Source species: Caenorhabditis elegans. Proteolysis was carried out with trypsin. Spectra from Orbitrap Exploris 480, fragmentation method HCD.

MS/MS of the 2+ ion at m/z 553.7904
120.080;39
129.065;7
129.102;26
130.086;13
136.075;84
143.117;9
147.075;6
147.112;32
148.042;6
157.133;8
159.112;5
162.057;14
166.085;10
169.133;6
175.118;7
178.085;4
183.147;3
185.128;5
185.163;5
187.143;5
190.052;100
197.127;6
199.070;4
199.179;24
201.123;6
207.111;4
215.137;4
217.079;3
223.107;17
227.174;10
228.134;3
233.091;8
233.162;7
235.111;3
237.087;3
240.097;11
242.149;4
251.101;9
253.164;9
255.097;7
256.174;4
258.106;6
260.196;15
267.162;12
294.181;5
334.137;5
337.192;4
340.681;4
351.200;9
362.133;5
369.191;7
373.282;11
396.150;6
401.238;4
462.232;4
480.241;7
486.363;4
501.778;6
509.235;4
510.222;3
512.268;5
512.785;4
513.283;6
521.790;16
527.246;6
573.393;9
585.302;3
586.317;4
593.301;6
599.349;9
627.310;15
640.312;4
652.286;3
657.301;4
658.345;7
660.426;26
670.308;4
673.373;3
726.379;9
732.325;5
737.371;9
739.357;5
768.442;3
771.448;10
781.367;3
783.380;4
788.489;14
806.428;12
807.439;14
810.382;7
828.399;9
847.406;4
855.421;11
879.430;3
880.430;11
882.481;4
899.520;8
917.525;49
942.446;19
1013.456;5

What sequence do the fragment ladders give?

The uncharged mass of the precursor at m/z 553.7904 (2+) is 1105.566 Da.

y series, C-terminal residue first, counted from water plus a proton (19.018):
y1 147.112: +128.094 = K
y2 260.196: +113.084 = L/I
y3 373.282: +113.086 = L/I
y4 486.363: +113.081 = L/I
y5 573.393: +87.030 = S
y6 660.426: +87.033 = S
y7 788.489: +128.063 = Q
y8 917.525: +129.036 = E
Difference between MH+ and the last y ion: 189.05 = M(+15.99) with the terminal +42.01

Answer: the peptide is [Acetyl]-M[Oxidation]EQSSLLLK, with calculated mass 1105.569 Da. Note that the steps do not separate L from I.

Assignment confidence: secure, 99%
Assignments: 147.112 y1 +K | 260.196 y2 +L | 373.282 y3 +L | 486.363 y4 +L | 573.393 y5 +S | 660.426 y6 +S | 788.489 y7 +Q | 917.525 y8 +E | 190.052 b1 +[Acetyl]-M[Oxidation] | 129.102 y1-H2O | 130.086 y1-NH3 | 899.520 y8-H2O | 255.097 b2-CH4SO | 783.380 b7-CH4SO | 162.057 a1 | 521.790 parent-CH4SO++ | 401.238 internal SSLL